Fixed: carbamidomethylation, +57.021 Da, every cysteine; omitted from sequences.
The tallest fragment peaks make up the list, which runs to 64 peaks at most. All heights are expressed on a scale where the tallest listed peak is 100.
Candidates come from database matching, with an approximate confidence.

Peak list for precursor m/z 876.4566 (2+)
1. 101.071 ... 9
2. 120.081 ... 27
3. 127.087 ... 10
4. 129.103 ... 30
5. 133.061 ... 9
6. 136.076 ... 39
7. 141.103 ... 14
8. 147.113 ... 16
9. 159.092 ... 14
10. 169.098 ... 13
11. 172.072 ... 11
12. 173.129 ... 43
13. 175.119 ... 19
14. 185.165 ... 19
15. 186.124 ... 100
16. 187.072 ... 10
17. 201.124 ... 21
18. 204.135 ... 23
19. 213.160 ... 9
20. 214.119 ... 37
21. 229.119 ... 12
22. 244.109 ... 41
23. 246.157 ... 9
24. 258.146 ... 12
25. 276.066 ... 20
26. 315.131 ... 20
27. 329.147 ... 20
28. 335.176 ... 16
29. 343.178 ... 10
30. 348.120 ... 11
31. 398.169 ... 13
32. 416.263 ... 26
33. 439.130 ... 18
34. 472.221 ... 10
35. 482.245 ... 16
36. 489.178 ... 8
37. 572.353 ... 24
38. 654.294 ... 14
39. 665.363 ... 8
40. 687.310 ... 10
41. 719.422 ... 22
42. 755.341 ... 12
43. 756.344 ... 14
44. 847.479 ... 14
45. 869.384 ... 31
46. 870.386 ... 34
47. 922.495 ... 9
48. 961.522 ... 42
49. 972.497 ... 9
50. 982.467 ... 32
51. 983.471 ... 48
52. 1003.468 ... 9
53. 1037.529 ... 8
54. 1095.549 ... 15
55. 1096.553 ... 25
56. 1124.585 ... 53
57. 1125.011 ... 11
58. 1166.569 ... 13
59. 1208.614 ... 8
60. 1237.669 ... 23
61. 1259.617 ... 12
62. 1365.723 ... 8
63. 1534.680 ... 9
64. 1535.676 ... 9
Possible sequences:
1) TVGEQLYNQFGVGLAR (confident)
Mods: none | Chemical formula: C78H122N22O24 | Theoretical neutral mass: 1750.9002 Da | Mass error: -0.9 ppm | Explained intensity: 36% | Cleavages seen: 12 of 15 | Stretches of unproven order: T1-V2, G11-V12, G13-L14
Ions assigned: imm. Q = 101.071, imm. F = 120.081, imm. Y = 136.076, a(2) = 173.129, y(1) = 175.119, b(2) = 201.124, int(GVG) = 214.119, y(2) = 246.157, b(3) = 258.146, int(GEQ) = 315.131, y(4) = 416.263, y(6) = 572.353, y(7) = 719.422, y(8) = 847.479, y(9) = 961.522, y(10) = 1124.585, y(11) = 1237.669, y(12) = 1365.723

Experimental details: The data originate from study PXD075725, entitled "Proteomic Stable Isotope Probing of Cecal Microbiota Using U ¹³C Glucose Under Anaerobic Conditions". Sample details: organism: mouse cecal microbiota; treatment: 100% U-13C glucose labelling; medium: deoxygenated M9 medium with 0.3 g/L sodium thioglycolate; setting: anaerobic incubation. The peptides come from proteins digested with trypsin. Which instrument and fragmentation? Orbitrap Fusion Lumos and HCD.